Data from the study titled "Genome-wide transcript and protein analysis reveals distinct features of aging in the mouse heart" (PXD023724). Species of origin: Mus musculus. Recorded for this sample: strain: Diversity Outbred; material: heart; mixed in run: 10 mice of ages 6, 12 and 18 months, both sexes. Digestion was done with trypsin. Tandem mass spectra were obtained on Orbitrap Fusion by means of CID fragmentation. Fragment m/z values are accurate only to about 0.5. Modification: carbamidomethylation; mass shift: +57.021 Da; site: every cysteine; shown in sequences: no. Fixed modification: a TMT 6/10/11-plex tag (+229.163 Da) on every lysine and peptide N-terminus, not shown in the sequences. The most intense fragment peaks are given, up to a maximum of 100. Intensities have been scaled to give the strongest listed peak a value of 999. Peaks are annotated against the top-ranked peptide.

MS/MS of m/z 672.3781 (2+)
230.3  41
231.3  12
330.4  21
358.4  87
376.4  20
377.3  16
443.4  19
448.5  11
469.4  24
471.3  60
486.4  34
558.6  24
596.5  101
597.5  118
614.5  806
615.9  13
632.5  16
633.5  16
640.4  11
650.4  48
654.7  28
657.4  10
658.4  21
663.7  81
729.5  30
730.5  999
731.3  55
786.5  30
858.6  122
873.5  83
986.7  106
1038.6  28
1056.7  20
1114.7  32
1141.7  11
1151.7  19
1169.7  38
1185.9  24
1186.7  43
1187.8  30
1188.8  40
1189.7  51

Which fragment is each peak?
486.4 [y4]; 614.5 [y5 +Q]; 729.5 [y6 +D]; 786.5 [y7 +G]; 873.5 [y8 +S]; 986.7 [y9 +L]; 358.4 [b1 +Q]; 471.3 [b2 +L]; 558.6 [b3 +S]; 730.5 [b5 +GD]; 858.6 [b6 +Q]; 1056.7 [b8 +PT]; 1169.7 [b9 +I]; 469.4 [y4-17]; 596.5 [y5-18]; 1038.6 [b8-18]; 1151.7 [b9-18]; 330.4 [a1]; 443.4 [a2]; 597.5 [b4-18 or y5-17]; 663.7 [parent-18^2]

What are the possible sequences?
QLSGDQPTIR
Assignment confidence: confident